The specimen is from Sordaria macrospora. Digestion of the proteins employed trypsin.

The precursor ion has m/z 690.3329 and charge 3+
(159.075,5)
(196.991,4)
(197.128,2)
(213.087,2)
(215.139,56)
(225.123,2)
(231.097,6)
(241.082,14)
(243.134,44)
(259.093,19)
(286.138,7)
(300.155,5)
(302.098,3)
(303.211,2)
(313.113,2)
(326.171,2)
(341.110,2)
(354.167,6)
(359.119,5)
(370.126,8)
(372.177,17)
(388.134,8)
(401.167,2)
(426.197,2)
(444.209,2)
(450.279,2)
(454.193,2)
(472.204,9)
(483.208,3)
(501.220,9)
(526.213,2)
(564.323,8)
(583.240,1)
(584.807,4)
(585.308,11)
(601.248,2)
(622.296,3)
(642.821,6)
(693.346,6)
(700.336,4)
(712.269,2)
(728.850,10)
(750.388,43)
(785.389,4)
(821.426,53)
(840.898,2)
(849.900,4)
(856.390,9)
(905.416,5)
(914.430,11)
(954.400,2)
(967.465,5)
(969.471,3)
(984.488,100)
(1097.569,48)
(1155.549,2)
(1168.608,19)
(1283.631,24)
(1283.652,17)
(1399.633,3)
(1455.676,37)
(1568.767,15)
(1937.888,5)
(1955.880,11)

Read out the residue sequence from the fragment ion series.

For the precursor at m/z 690.3329 in charge state 3+, the neutral mass is 2067.977 Da.

Reading from the C-terminal end, the y series starts at water plus a proton (19.018):
y2 303.211: +284.193 = perhaps K + R (order unknown)
y3 450.279: +147.068 = F
y4 564.323: +114.044 = N
y? 750.388: +186.065 = perhaps W, or A + D, or E + G (order unknown)
y? 821.426: +71.038 = A
y? 984.488: +163.062 = Y
y? 1097.569: +113.081 = L/I
y? 1168.608: +71.039 = A
y? 1283.631: +115.023 = a mass that would fit D
y? 1455.676: +172.045 = perhaps D + G (order unknown)
y? 1568.767: +113.091 = L/I
y? 1955.880: +387.113 = a gap that this step does not resolve
MH+ exceeds the last y ion by 113.10, corresponding to L/I

b series (read from the N-terminus; start 1.007, a proton):
b2 243.134: +242.127 = perhaps E + L/I, or K + N (order unknown)
b3 372.177: +129.043 = E
b4 501.220: +129.043 = E

The complement of y 1955.880 lies 129.02 from b 243.134: E

These singly charged ions give only part of the sequence: LEEEL{172.045}{115.023}ALYA{186.065}NF{284.193}. L stands for leucine or isoleucine, which have the same mass.

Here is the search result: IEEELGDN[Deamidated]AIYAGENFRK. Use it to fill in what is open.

The gap of 172.045 is GD, calculated 172.048.
The gap of 115.023 is N[Deamidated], calculated 115.027.
The gap of 186.065 is GE, calculated 186.064.
The gap of 284.193 is RK, calculated 284.196.
Its calculated mass is 2067.975 Da, and the precursor gives 2067.977.

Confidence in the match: 0.99
What each peak is: {"303.211": "y(2)", "450.279": "y(3)", "564.323": "y(4)", "750.388": "y(6)", "821.426": "y(7)", "984.488": "y(8)", "1097.569": "y(9)", "1168.608": "y(10)", "584.807": "y(10)²⁺", "1283.631": "y(11)", "1455.676": "y(13)", "1568.767": "y(14)", "1955.880": "y(17)", "243.134": "b(2)", "372.177": "b(3)", "501.220": "b(4)", "967.465": "y(8)-NH3", "840.898": "y(15)-NH3²⁺", "905.416": "y(16)-NH3²⁺", "1937.888": "y(17)-H2O", "225.123": "b(2)-H2O", "354.167": "b(3)-H2O", "483.208": "b(4)-H2O", "954.400": "b(9)-H2O", "215.139": "a(2)", "231.097": "int. EE-CO", "241.082": "int. EE-H2O", "259.093": "int. EE", "286.138": "int. LGD", "300.155": "int. ELG", "302.098": "int. DN[Deamidated]A", "359.119": "int. GDN[Deamidated]A", "370.126": "int. EEE-H2O", "388.134": "int. EEE", "401.167": "int. LGDN[Deamidated]"}